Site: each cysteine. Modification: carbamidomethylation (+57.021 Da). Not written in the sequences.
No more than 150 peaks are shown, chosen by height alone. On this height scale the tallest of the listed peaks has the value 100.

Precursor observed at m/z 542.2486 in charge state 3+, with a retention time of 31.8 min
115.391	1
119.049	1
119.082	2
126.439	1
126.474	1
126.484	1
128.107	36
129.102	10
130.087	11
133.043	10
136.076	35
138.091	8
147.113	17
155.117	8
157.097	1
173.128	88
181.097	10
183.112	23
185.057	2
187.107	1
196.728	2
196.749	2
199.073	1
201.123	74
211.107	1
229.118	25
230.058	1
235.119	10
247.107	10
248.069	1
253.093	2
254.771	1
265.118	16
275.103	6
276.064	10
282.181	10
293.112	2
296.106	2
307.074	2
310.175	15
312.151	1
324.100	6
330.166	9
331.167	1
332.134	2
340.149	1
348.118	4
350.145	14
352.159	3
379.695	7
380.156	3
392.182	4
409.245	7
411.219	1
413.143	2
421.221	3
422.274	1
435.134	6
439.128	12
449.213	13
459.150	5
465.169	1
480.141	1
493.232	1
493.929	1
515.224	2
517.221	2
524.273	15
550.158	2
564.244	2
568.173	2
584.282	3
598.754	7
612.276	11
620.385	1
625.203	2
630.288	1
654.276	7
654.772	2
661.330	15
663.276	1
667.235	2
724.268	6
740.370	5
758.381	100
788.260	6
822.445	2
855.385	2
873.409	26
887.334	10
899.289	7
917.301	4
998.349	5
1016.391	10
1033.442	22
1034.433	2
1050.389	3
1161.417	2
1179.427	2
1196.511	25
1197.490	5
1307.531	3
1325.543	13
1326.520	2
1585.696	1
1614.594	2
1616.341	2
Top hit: VTVEYCDPHDVYK - 0.99
PTMs: only the fixed ones; Error: +0.0 ppm; Share of listed intensity explained: 77%; Bonds covered: 11 of 12; Measured neutral mass: 1623.724 Da; Order not fixed by the main ion series: V1-T2
Interpreted peaks: 129.102 (y1-H2O), 130.087 (y1-NH3), 133.043 (imm. C(cam)), 136.076 (imm. Y), 147.113 (y1), 173.128 (a2), 183.112 (b2-H2O), 201.123 (b2), 211.107 (internal VE-H2O), 229.118 (internal VE), 235.119 (internal PH), 248.069 (internal CD-CO), 253.093 (internal HD), 265.118 (internal EY-CO), 275.103 (internal EY-H2O), 276.064 (internal CD), 282.181 (b3-H2O), 293.112 (internal EY), 296.106 (internal YC-CO), 310.175 (y2), 324.100 (internal YC), 330.166 (internal TVE), 331.167 (internal TVE isotope), 350.145 (internal DPH), 352.159 (internal HDV), 379.695 (y6 2+), 392.182 (internal VEY), 409.245 (y3), 411.219 (b4-H2O), 439.128 (internal YCD), 449.213 (internal PHDV), 465.169 (internal DPHD), 515.224 (internal HDVY), 517.221 (y8 2+), 524.273 (y4), 568.173 (internal EYCD), 598.754 (y9 2+), 612.276 (internal PHDVY), 654.276 (y10-H2O 2+), 654.772 (y10-H2O 2+ isotope), 661.330 (y5), 663.276 (y10 2+), 740.370 (y6-H2O), 758.381 (y6), 873.409 (y7), 1033.442 (y8), 1196.511 (y9), 1307.531 (y10-H2O), 1325.543 (y10)

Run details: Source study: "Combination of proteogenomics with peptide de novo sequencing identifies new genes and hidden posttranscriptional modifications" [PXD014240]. Species: Sordaria macrospora. Sample details: strain: R19027 (wild type); genotype: wild type; genome: PRJNA391581; material: mycelium; time: 7 days; medium: BMM liquid medium; method: trypsin digestion, pH 8. Digestion: trypsin.